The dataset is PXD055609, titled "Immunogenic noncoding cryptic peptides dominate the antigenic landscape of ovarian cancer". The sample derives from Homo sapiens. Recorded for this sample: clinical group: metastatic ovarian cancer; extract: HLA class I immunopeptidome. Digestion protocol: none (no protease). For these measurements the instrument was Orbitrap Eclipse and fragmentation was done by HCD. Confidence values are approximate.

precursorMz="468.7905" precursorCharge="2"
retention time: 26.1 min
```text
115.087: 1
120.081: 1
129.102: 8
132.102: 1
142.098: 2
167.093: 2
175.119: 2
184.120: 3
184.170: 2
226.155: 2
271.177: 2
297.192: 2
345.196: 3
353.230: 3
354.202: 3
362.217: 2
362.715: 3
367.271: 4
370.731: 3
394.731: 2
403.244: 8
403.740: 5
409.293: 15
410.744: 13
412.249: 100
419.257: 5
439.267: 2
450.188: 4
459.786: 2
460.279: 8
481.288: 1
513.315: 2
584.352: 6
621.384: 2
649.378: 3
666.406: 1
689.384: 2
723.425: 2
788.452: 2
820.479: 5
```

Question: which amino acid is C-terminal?
Leucine or isoleucine (L/I)

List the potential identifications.
* VPRAGPARL: 99%

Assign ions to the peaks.
132.10 (y1) | 271.18 (y2-NH3) | 353.23 (b3) | 362.22 (y7-NH3²⁺) | 370.73 (y7²⁺) | 394.73 (b8-NH3²⁺) | 403.24 (b8²⁺) | 410.74 (y8-NH3²⁺) | 419.26 (y8²⁺) | 439.27 (y4-NH3) | 459.79 (prec-H2O²⁺) | 460.28 (prec-NH3²⁺) | 481.29 (b5) | 513.32 (y5) | 584.35 (y6) | 621.38 (a7) | 649.38 (b7) | 723.43 (y7-NH3) | 788.45 (b8-NH3) | 820.48 (y8-NH3)

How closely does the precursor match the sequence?
Theoretical m/z = 468.7905, thus error = 0.0 ppm.

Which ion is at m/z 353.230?
Assignment for m/z 353.230: b3, i.e. the first 3 residues (VPR), charge 1+.

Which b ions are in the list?
b3, b5, b7 and b8.

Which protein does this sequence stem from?
Butyrophilin-like protein 9 (BTNL9, Q6UXG8), residues 405 to 413.